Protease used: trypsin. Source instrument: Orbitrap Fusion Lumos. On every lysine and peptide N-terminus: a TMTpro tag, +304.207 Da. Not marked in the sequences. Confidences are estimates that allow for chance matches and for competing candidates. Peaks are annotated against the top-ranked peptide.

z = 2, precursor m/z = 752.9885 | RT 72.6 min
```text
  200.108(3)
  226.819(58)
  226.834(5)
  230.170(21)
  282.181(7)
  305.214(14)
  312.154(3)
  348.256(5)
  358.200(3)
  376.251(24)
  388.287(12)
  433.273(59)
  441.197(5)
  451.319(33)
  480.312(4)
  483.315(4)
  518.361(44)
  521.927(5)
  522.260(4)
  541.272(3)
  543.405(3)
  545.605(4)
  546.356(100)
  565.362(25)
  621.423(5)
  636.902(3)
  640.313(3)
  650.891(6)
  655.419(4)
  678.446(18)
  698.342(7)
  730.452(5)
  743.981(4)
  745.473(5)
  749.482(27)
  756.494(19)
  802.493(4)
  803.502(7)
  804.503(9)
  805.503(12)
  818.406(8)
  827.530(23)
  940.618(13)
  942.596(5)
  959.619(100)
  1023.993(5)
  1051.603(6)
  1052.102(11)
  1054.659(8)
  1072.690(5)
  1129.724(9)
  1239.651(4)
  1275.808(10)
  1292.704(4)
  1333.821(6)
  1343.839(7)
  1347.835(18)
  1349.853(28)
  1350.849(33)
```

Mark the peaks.
int(PLA) 282.18 | intact tag 305.21 | a1 348.26 | b1 376.25 | b2 433.27 | y1 451.32 | y6^2 480.31 | a3 518.36 | b3 546.36 | y2 565.36 | y3 678.45 | precursor-H2O^2 743.98 | y4 749.48 | b5 756.49 | b6 827.53 | b7 940.62 | y6-NH3 942.60 | y6 959.62 | b8 1054.66 | y8 1129.72

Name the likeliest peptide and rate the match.
1) AGIPLALNK, probability 99%